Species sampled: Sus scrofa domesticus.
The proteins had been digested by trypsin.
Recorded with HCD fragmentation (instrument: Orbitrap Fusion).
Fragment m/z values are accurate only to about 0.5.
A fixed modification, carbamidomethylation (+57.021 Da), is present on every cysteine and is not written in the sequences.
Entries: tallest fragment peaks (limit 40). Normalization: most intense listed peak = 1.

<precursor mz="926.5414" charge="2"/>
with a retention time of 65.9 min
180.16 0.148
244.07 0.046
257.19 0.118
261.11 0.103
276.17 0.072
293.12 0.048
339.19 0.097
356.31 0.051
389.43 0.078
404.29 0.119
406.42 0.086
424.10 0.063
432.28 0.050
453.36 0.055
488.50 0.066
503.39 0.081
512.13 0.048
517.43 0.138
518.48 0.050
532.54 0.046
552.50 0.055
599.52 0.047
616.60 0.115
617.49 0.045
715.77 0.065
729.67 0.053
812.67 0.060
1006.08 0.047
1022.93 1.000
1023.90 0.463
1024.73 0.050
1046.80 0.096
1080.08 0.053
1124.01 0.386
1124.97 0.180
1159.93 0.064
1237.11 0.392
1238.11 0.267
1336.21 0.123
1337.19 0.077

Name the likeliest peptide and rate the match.
LM[Oxidation]QQVLTPPIQVSLLR
Match probability: 99%
Other possibilities: nothing close

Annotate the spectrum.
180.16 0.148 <?>
244.07 0.046 <?>
257.19 0.118 <?>
261.11 0.103 <b2>
276.17 0.072 <?>
293.12 0.048 <?>
339.19 0.097 <?>
356.31 0.051 <?>
389.43 0.078 <b3>
404.29 0.119 <?>
406.42 0.086 <?>
424.10 0.063 <?>
432.28 0.050 <?>
453.36 0.055 <?>
488.50 0.066 <y4>
503.39 0.081 <?>
512.13 0.048 <y9²⁺>
517.43 0.138 <b4>
518.48 0.050 <b4 13C>
532.54 0.046 <?>
552.50 0.055 <?>
599.52 0.047 <b5-NH3>
616.60 0.115 <b5>
617.49 0.045 <b5 13C>
715.77 0.065 <y6>
729.67 0.053 <b6>
812.67 0.060 <b7-H2O>
1006.08 0.047 <?>
1022.93 1.000 <y9>
1023.90 0.463 <y9 13C>
1024.73 0.050 <?>
1046.80 0.096 <?>
1080.08 0.053 <?>
1124.01 0.386 <y10>
1124.97 0.180 <y10 13C>
1159.93 0.064 <?>
1237.11 0.392 <y11>
1238.11 0.267 <y11 13C>
1336.21 0.123 <y12>
1337.19 0.077 <y12 13C>

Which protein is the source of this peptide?
Mucin 20, cell surface associated (MUC20, F6Q8N2), residues 550 to 565.

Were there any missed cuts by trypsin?
Zero missed sites.